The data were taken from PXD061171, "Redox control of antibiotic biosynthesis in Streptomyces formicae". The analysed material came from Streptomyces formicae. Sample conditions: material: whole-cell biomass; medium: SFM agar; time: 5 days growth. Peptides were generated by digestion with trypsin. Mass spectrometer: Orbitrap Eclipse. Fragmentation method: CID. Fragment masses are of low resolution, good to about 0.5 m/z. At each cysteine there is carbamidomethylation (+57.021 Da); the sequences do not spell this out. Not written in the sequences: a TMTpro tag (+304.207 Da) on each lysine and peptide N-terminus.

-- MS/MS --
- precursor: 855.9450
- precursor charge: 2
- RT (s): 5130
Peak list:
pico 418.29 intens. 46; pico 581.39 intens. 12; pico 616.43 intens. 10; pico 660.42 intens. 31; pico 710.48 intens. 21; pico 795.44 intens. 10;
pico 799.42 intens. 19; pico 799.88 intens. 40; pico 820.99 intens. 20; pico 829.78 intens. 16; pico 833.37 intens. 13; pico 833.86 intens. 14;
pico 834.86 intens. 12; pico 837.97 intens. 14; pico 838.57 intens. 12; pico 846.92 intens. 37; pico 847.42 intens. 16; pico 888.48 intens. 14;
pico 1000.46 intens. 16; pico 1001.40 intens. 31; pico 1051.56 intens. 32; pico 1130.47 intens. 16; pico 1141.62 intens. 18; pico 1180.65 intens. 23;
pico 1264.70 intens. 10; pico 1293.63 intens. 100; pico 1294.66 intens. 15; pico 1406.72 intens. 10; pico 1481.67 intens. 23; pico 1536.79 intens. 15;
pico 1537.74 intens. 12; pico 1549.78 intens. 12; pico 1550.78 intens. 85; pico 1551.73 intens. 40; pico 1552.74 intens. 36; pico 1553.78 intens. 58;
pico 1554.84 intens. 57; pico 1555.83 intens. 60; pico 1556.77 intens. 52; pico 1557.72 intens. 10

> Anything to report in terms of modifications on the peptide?
The answer is no.

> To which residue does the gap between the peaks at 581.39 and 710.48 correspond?
The separation is 129.09, consistent with glutamate (E) at residue mass 129.04.

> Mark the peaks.
y8 = 1001.40 | y9 = 1130.47 | y10 = 1293.63 | b1 = 418.29 | b2 = 581.39 | b3 = 710.48 | b7 = 1141.62 | b10 = 1536.79 | precursor-H2O++ = 846.92 | y10 isotope = 1294.66 | b10 isotope = 1537.74

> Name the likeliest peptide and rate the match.
LYENGFITYMR
Confidence in the match: 99%

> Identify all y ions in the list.
y8, y9 and y10.

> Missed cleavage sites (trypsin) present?
The peptide contains none.

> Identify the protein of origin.
DNA topoisomerase 1 (topA, A0ABY3WE57), residues 326 to 336.

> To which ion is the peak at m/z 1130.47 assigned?
The identity of the m/z 1130.47 peak is y9: the last 9 residues (ENGFITYMR), charge 1+.